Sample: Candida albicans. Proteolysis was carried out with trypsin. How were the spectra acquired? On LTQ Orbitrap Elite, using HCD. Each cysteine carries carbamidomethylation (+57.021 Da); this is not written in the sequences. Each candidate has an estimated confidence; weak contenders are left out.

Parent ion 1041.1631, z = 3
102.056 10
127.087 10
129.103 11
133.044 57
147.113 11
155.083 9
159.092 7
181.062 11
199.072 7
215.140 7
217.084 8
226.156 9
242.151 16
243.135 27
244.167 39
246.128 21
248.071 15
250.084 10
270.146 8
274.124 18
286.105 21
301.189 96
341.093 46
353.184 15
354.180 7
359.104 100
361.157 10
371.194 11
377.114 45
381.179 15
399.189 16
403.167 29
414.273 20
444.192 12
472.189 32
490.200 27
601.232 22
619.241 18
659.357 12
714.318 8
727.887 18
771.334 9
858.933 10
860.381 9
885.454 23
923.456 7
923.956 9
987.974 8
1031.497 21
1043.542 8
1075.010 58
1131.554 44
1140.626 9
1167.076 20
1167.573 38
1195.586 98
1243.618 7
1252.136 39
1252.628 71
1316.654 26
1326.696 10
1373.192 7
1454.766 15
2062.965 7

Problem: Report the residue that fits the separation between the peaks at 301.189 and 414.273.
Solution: Between the peaks lies a gap of 113.084, matching leucine or isoleucine (L/I), for which the residue mass is 113.084.

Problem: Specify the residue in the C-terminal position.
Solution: Residue: lysine (K).

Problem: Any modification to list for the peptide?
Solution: Nope.

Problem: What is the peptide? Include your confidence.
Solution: ESCLELGALSSEEFDQWVRPENMIGPK (prob. 99%)

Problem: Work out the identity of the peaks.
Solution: 147.113 -> y1, 244.167 -> y2, 301.189 -> y3, 414.273 -> y4, 659.357 -> y6, 885.454 -> y8, 1140.626 -> y10, 1326.696 -> y11, 1454.766 -> y12, 727.887 -> y12++, 858.933 -> y14++, 923.456 -> y15++, 987.974 -> y16++, 1031.497 -> y17++, 1075.010 -> y18++, 1131.554 -> y19++, 1167.076 -> y20++, 1195.586 -> y21++, 1252.136 -> y22++, 1316.654 -> y23++, 1373.192 -> y24++, 217.084 -> b2, 377.114 -> b3, 490.200 -> b4, 619.241 -> b5, 860.381 -> b8, 129.103 -> y1-H2O, 226.156 -> y2-H2O, 1243.618 -> y22-NH3++, 199.072 -> b2-H2O, 359.104 -> b3-H2O, 472.189 -> b4-H2O, 601.232 -> b5-H2O, 714.318 -> b6-H2O, 771.334 -> b7-H2O, 102.056 -> a1, 127.087 -> GP-CO internal, 155.083 -> GP internal, 215.140 -> LE-CO internal, 242.151 -> LGA internal, 243.135 -> LE internal, 246.128 -> CL-CO internal, 248.071 -> SC internal, 274.124 -> CL internal, 361.157 -> SCL internal, 371.194 -> ELGA internal, 403.167 -> CLE internal, 133.044 -> immonium C(cam), 159.092 -> immonium W, 923.956 -> y15++ 13C, 1167.573 -> y20++ 13C, 1252.628 -> y22++ 13C

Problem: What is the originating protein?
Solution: fumarate hydratase (FOB64_001628, A0A8H6C4P0), residues 462 to 488.

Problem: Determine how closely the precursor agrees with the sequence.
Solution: The expected m/z is 1041.1584, making the error +4.6 ppm.

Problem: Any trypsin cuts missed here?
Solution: There are none.